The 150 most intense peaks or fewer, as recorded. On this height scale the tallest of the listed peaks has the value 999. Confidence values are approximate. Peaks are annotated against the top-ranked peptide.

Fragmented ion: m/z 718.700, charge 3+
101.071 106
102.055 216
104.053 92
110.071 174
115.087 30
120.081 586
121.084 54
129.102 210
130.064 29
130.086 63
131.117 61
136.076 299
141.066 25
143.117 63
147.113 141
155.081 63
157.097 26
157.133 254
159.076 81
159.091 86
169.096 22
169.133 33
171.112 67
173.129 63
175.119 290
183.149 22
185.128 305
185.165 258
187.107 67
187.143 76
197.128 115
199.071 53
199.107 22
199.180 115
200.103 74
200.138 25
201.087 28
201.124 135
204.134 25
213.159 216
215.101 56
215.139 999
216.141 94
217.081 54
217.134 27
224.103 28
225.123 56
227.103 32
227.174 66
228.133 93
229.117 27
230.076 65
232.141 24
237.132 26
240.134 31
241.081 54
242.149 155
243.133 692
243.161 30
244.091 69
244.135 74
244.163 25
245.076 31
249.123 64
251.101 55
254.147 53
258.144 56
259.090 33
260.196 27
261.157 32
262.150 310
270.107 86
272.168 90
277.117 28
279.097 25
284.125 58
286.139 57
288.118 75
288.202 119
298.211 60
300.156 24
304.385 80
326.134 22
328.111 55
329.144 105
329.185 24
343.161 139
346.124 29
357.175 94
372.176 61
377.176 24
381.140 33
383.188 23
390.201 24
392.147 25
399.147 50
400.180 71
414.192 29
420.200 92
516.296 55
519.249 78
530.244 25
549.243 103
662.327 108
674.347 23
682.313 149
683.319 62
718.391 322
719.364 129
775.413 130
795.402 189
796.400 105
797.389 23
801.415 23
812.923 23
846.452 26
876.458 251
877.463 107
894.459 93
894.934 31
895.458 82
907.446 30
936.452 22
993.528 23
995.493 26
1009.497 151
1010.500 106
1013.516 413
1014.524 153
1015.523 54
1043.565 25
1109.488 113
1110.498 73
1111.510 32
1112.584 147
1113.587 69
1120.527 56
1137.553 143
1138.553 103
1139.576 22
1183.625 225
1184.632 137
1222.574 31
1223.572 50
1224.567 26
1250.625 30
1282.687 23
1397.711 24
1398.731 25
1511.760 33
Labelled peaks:
175.119,y1 +R
420.200,y3 +NM
549.243,y4 +E
662.327,y5 +I
775.413,y6 +L
876.458,y7 +T
1013.516,y8 +H
1112.584,y9 +V
1183.625,y10 +A
1282.687,y11 +V
1397.711,y12 +D
1511.760,y13 +N
812.923,y14++ +L
243.133,b2 +LE
372.176,b3 +E
530.244,b5 +SA
225.123,b2-H2O
215.139,a2
270.107,internal ESA-H2O
286.139,internal DVA
288.118,internal ESA
328.111,internal EES-H2O
329.144,internal NDV
343.161,internal LND
346.124,internal EES
357.175,internal IEN
400.180,internal NDVA
102.055,E immonium
104.053,M immonium
110.071,H immonium
216.141,a2 M+1
244.135,b2 M+1
877.463,y7 M+1
1014.524,y8 M+1
1015.523,y8 M+2
1113.587,y9 M+1
1184.632,y10 M+1
Shortlist:
1) LEESALNDVAVHTLIENMR, probability 99%
Chemical formula: C91H152N26O32S; Matched intensity: 39%; Backbone bonds with an ion: 15 of 18; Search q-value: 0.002; Residues the ladder does not order: L1-E2, S4-A5, N17-M18

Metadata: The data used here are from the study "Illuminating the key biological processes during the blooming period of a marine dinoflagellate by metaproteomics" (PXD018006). In terms of species, the sample is from Prorocentrum donghaiense. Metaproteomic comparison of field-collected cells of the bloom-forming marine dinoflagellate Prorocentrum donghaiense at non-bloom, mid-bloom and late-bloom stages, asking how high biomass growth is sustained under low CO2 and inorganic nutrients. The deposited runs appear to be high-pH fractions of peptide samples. The sample: material: cells (field phytoplankton); setting: coastal sea, dinoflagellate bloom area; extract: tryptic peptides, high-pH reversed-phase fraction. The protease used was trypsin. MS instrument: Q Exactive HF | fragmentation: HCD.